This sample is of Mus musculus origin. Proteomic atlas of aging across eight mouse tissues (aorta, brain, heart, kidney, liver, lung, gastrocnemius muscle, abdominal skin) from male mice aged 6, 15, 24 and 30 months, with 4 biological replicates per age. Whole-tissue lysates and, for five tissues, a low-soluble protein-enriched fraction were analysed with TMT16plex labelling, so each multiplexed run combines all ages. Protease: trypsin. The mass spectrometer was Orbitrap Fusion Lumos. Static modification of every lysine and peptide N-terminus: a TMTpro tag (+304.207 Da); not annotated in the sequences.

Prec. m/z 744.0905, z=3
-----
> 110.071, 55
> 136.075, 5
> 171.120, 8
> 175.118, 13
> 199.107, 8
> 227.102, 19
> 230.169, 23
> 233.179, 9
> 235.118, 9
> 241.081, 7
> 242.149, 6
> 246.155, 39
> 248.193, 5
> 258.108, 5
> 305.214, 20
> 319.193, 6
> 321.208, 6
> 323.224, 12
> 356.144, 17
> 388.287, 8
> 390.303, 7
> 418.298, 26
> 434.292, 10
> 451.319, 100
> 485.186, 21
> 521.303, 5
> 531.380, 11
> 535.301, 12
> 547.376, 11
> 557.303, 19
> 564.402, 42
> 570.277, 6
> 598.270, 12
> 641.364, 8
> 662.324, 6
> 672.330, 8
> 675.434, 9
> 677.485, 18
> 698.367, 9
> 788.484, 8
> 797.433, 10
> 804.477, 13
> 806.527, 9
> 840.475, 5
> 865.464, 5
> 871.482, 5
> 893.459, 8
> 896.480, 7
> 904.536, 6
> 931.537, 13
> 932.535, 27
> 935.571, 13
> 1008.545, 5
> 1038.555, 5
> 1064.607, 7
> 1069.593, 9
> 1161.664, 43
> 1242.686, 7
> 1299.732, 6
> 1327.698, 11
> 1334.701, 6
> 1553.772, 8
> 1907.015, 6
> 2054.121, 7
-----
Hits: no confident match